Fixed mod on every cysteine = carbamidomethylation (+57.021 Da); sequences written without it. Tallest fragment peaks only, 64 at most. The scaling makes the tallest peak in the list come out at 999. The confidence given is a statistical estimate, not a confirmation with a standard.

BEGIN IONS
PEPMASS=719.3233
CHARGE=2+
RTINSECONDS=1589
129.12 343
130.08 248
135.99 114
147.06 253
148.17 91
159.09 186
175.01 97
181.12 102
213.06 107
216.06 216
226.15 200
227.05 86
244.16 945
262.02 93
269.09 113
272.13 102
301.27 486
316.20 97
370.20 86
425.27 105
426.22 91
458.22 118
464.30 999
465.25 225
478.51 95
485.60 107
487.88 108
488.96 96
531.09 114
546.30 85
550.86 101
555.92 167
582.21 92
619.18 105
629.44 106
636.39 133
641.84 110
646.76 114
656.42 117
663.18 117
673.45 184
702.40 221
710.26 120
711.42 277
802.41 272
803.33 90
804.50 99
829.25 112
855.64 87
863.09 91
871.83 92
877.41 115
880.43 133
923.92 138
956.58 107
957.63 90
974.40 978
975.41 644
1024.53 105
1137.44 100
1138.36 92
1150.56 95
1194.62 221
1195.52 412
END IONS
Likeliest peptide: SQWREDGDYGPK, near certain, 99%
Modifications: none | Chemical formula: C62H88N18O22 | Calculated mass: 1436.6321 Da | Mass error: -0.0 ppm | Cleavages seen: 7 of 11
Peak identities:
129.12 y1-H2O
135.99 Y immonium
147.06 y1
159.09 W immonium
216.06 b2
226.15 y2-H2O
244.16 y2
301.27 y3
464.30 y4
465.25 y4 isotope
636.39 y6
710.26 precursor-H2O^2+
802.41 b6
803.33 b6 isotope
880.43 y8
974.40 b8
975.41 b8 isotope
1137.44 b9
1194.62 b10

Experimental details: Organism(s): Mycolicibacterium smegmatis. Conditions of this sample: material: whole cells; medium: Middlebrook 7H9; time: mid-exponential phase (OD600 0.8); genotype: wild type. Proteolysis: trypsin. The instrument used was Orbitrap Fusion. Expect fragment mass errors of up to 0.5 m/z.